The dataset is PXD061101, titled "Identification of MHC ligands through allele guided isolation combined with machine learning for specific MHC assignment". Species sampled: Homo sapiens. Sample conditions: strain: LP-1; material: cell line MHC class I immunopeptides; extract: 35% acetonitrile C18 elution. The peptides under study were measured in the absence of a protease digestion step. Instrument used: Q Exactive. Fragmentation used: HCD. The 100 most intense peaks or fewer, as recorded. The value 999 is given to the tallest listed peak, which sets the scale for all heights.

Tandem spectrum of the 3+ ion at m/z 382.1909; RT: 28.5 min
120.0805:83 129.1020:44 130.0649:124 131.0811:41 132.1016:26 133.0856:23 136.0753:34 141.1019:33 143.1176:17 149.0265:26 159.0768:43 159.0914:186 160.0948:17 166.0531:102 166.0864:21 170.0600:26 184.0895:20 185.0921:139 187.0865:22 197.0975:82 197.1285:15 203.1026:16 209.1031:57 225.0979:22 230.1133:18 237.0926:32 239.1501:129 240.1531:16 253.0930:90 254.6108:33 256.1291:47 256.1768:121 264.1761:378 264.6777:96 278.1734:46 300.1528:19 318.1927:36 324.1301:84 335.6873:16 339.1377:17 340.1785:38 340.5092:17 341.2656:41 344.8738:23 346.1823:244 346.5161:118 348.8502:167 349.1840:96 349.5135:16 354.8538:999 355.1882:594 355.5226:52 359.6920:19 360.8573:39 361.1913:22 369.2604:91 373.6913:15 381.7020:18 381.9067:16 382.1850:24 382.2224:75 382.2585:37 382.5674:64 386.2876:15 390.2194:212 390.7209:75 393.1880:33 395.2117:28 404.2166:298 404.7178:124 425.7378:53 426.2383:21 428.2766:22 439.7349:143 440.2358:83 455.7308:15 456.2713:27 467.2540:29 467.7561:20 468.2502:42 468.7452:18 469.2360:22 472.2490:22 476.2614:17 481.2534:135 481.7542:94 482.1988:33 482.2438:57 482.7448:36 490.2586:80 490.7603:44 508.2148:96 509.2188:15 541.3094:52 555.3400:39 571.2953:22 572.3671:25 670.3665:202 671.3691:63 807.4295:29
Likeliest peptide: VRLWDHATM[Oxidation]
ID confidence: firm
Formula: C50H77N15O14S
Explained intensity: 32%
Cleavages seen: 7 of 8
Source protein: Serine-threonine kinase receptor-associated protein (STRAP, Q9Y3F4)
Position in protein: 166-174
Protein's organism: Homo sapiens
Order not shown by the fragments: V1-R2
Fragment ions: 404.2166 b6^2, 670.3665 b5, 159.0914 immonium W, 439.7349 b7^2, 481.2534 b8-H2O^2, 239.1501 b2-NH3, 404.7178 b6^2 iso1, 256.1768 b2, 166.0531 y1, 481.7542 b8-H2O^2 iso1, 369.2604 b3, 324.1301 internal-DHA, 440.2358 b7^2 iso1, 120.0805 b2-NH3^2, 490.2586 b8^2, 671.3691 b5 iso1, 278.1734 b4^2, 490.7603 b8^2 iso1, 341.2656 a3, 360.8573 parent-CH4SO^3, 555.3400 b4, 807.4295 b6, 395.2117 b6-H2O^2, 456.2713 internal-RLW, 361.1913 parent-CH4SO^3 iso1, 571.2953 internal-RLWD, 160.0948 immonium W iso1, 335.6873 b5^2, 203.1026 y2-CH4SO, 240.1531 b2-NH3 iso1